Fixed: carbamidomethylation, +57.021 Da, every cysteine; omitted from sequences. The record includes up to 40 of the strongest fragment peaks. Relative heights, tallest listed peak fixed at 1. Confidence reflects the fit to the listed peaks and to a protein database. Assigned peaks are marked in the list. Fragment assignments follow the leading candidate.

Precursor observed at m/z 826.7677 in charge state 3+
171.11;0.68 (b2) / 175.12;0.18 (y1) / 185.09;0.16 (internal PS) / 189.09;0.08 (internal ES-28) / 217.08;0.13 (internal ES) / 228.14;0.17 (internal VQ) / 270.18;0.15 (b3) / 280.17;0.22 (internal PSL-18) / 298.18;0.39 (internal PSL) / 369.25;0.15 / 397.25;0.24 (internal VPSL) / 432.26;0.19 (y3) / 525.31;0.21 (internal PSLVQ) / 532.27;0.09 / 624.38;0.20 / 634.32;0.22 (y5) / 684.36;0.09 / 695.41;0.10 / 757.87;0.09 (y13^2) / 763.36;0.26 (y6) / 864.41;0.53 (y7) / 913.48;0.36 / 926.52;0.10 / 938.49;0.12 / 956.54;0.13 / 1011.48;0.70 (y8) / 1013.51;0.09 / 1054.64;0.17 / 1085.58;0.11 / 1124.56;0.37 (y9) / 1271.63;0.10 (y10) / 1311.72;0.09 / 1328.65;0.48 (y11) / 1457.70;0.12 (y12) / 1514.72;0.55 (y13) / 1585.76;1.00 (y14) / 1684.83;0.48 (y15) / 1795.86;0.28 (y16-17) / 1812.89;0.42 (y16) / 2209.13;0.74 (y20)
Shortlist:
1. AVVPSLVQVAGEGFLFTESDKER [99%]
Chemical formula: C111H176N28O36
Intensity explained: 84%
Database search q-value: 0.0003
From protein: Non-heme bromoperoxidase BPO-A2 (bpoA2, A0ABY3Z8F9)
Residues: 175-197

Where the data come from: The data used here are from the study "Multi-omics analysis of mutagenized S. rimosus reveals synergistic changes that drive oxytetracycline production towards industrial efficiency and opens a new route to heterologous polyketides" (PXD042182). Derived from Streptomyces rimosus subsp. rimosus. Experimental condition: material: cells. The sample was digested using trypsin. Recorded on Q Exactive HF. Processing: isotope clusters collapsed and converted to charge 1; other peaks left as measured.